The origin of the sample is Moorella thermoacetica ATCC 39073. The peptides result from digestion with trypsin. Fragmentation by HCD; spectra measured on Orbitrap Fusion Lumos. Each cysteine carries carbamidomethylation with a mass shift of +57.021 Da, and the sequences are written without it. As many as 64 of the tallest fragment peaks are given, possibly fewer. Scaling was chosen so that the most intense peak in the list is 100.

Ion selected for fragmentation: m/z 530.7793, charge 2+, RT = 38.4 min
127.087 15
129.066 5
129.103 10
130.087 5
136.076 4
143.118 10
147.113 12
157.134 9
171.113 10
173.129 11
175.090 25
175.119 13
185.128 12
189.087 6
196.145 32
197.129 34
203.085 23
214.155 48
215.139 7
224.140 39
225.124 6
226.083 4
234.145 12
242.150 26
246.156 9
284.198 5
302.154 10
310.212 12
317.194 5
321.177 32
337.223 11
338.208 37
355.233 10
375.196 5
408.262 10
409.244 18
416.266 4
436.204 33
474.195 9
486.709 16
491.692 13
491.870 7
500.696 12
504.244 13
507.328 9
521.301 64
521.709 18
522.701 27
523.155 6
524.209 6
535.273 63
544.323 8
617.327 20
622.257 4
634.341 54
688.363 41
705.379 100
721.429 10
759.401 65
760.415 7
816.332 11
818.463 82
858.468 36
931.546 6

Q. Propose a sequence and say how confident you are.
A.
- AMVAAIEEAR (99%)

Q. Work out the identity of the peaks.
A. a(2)+ 175.090, y(1)+ 175.119, b(2)+ 203.085, y(2)+ 246.156, b(3)+ 302.154, y(3)+ 375.196, y(4)+ 504.244, y(5)+ 617.327, y(6)+ 688.363, y(7)+ 759.401, y(8)+ 858.468
Another precursor seems to contribute: QLIAVVDSSK, charge 2, m/z 530.31; its peaks: y(1)+ 147.113, y(2)+ 234.145, b(2)+ 242.150, y(3)+ 321.177, b(3)+ 355.233, y(4)+ 436.204, y(5)+ 535.273, y(6)+ 634.341, y(7)+ 705.379, y(8)+ 818.463, y(9)+ 931.546